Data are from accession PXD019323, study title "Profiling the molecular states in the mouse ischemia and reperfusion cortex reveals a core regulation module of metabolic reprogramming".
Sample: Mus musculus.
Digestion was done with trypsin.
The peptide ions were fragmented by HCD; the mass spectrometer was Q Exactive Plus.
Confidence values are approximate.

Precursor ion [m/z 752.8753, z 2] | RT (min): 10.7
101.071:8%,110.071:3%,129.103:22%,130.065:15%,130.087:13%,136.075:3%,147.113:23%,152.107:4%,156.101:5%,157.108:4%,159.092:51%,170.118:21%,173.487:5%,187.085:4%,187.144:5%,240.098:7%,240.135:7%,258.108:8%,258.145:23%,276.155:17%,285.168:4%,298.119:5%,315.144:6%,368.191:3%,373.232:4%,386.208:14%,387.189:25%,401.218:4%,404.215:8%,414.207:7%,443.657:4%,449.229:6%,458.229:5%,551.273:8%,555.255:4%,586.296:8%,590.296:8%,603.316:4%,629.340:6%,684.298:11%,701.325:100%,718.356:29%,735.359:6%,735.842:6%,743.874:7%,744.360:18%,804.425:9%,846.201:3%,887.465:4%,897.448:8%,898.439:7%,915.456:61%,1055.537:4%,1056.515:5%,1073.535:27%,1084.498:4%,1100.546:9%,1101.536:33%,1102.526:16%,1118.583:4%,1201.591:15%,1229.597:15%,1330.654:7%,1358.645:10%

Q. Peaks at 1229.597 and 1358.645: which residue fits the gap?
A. The interval measures 129.048 and matches glutamate (E), residue mass 129.043.

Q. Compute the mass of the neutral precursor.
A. Taking the proton mass 1.00728 off the m/z and then multiplying by 2 gives 1503.736 Da.

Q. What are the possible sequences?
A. RQETADK[hydroxyisobutyryl]WQEK (confidence 90%)

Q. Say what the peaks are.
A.
* 101.071 = imm Q
* 129.103 = y1-18
* 130.087 = y1-17
* 147.113 = y1
* 159.092 = imm W
* 240.098 = internal QE-18
* 258.108 = internal QE
* 258.145 = y2-18
* 276.155 = y2
* 285.168 = b2
* 315.144 = internal WQ
* 387.189 = y3-17
* 401.218 = internal K[hydroxyisobutyryl]W
* 404.215 = y3
* 414.207 = b3
* 449.229 = b7-18^2
* 458.229 = b7^2
* 551.273 = b8^2
* 586.296 = b5
* 590.296 = y4
* 684.298 = b6-17
* 701.325 = b6
* 743.874 = p-18^2
* 744.360 = p-17^2
* 804.425 = y5
* 887.465 = a7
* 897.448 = b7-18
* 898.439 = b7-17
* 915.456 = b7
* 1073.535 = y8-18
* 1084.498 = b8-17
* 1101.536 = b8
* 1229.597 = b9
* 1358.645 = b10

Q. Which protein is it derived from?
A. Spectrin beta chain (Sptbn2, Q68FG2), residues 1995 to 2005.

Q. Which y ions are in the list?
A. y1, y2, y3, y4 and y5.

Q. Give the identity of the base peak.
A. The peak at m/z 701.325 belongs to b6, i.e. the first 6 residues (RQETAD), charge 1+.